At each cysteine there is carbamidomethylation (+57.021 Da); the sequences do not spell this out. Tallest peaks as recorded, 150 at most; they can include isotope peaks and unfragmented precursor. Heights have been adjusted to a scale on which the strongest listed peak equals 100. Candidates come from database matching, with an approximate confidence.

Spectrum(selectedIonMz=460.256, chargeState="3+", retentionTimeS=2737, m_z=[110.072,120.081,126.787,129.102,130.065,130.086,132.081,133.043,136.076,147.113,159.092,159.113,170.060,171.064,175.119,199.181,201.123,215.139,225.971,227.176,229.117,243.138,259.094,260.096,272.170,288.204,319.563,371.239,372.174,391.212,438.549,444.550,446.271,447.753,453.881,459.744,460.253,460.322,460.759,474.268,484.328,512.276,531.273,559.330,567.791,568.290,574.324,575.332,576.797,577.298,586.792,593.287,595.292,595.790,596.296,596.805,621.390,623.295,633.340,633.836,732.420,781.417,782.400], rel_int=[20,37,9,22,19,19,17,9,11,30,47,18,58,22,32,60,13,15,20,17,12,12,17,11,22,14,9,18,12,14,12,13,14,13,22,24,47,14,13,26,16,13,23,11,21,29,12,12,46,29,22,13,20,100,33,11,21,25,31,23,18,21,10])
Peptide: LLEEICHIVPR
Match probability: 99%
Runners-up: -
Molecular formula: C61H103N17O17S; Calculated mass: 1377.7439 Da; Explained intensity: 36%; Bonds covered: 10 of 10; Order not fixed by the main ion series: none
Assigned peaks:
ion	m/z
H immonium	110.07
C(cam) immonium	133.04
y1	175.12
a2	199.18
b2	227.18
y2	272.17
y3	371.24
y6(2+)	391.21
y7(2+)	447.75
parent(3+)	460.25
y4	484.33
y8(2+)	512.28
y9-H2O(2+)	567.79
y9-NH3(2+)	568.29
y9(2+)	576.80
y9(2+) iso1	577.30
y5	621.39
y10(2+)	633.34
y10(2+) iso1	633.84
y6	781.42

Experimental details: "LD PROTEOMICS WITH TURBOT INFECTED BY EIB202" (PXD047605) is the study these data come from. The sample is from Scophthalmus maximus. Sample conditions: material: liver lipid droplets; time: 48 hours post-injection; treatment: PBS injection (control). The proteins had been digested by trypsin. Instrument used: Q Exactive HF. Fragmentation used: HCD.